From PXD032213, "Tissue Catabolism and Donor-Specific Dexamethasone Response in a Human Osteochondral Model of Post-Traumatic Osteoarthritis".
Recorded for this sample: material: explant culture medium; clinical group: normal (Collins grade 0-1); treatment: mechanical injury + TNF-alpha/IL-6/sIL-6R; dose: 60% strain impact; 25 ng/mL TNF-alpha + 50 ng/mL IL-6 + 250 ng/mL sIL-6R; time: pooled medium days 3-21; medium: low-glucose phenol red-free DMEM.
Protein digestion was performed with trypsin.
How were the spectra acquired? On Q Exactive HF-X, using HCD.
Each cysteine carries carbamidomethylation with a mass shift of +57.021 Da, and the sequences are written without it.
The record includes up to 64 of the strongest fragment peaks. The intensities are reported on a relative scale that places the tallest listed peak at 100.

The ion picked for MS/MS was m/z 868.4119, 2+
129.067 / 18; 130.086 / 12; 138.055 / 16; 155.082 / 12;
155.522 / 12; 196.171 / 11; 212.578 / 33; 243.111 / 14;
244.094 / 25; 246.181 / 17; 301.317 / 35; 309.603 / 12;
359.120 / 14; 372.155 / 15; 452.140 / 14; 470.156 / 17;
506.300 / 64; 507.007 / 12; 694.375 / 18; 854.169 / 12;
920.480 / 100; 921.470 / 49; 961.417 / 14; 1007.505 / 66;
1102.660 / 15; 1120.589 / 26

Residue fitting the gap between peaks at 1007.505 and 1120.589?
Taking the difference yields 113.084, in agreement with leucine or isoleucine (L/I), residue mass 113.084.

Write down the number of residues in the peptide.
Number of residues: 16.

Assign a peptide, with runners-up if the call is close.
GANEDELSPETSPYVK 99%

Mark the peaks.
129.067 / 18 [b2]; 130.086 / 12 [y1-NH3]; 138.055 / 16 [none]; 155.082 / 12 [none];
155.522 / 12 [none]; 196.171 / 11 [none]; 212.578 / 33 [none]; 243.111 / 14 [b3];
244.094 / 25 [internal NE]; 246.181 / 17 [y2]; 301.317 / 35 [none]; 309.603 / 12 [none];
359.120 / 14 [internal NED]; 372.155 / 15 [b4]; 452.140 / 14 [none]; 470.156 / 17 [b5-NH3];
506.300 / 64 [y4]; 507.007 / 12 [none]; 694.375 / 18 [y6]; 854.169 / 12 [none];
920.480 / 100 [y8]; 921.470 / 49 [none]; 961.417 / 14 [none]; 1007.505 / 66 [y9];
1102.660 / 15 [none]; 1120.589 / 26 [y10]

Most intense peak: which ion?
The peak at m/z 920.480 is assigned to y8, which represents the last 8 residues (PETSPYVK), charge 1+.

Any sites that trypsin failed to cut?
Zero missed sites.

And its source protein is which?
Collagen alpha-2(XI) chain (COL11A2, P13942), residues 1668 to 1683.